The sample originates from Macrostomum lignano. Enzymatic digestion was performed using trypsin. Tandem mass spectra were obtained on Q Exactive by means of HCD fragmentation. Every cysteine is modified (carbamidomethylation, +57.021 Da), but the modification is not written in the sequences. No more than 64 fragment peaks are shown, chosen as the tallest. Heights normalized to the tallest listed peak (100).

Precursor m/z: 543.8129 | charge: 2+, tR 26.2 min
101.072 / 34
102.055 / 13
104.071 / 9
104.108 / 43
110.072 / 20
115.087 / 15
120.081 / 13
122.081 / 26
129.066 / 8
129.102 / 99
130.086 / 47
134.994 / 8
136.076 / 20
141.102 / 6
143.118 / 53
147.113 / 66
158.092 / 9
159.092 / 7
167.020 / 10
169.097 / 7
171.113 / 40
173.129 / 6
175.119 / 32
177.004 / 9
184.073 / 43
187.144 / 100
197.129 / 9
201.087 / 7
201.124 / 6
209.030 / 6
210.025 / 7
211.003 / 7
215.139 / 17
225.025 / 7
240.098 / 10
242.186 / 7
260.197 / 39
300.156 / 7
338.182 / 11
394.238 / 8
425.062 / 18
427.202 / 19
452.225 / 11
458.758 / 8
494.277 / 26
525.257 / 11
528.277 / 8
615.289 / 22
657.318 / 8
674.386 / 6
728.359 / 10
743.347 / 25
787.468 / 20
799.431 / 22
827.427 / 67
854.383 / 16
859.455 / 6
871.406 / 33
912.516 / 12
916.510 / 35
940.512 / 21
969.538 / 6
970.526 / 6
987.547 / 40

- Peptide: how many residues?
  Peptide length = 9 residues.

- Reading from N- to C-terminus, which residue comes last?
  Lysine (K)

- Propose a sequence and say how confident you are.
  VAELREELK
Probability correct: 0.99

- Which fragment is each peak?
  y_1 = 147.113 | y_2 = 260.197 | y_5 = 674.386 | y_6 = 787.468 | y_6++ = 394.238 | y_7 = 916.510 | y_7++ = 458.758 | y_8 = 987.547 | y_8++ = 494.277 | b_2 = 171.113 | b_3 = 300.156 | b_7 = 827.427 | b_8 = 940.512 | y_1-H2O = 129.102 | y_1-NH3 = 130.086 | y_2-H2O = 242.186 | y_8-H2O = 969.538 | y_8-NH3 = 970.526 | a_2 = 143.118 | a_7 = 799.431 | a_8 = 912.516 | int. ELRE = 528.277 | Imm-E = 102.055
Another precursor seems to contribute: TLQQYNYR [z=2] - y_1 = 175.119 | b_2 = 215.139 | y_2 = 338.182 | y_3 = 452.225 | y_4 = 615.289 | y_5 = 743.347 | y_6 = 871.406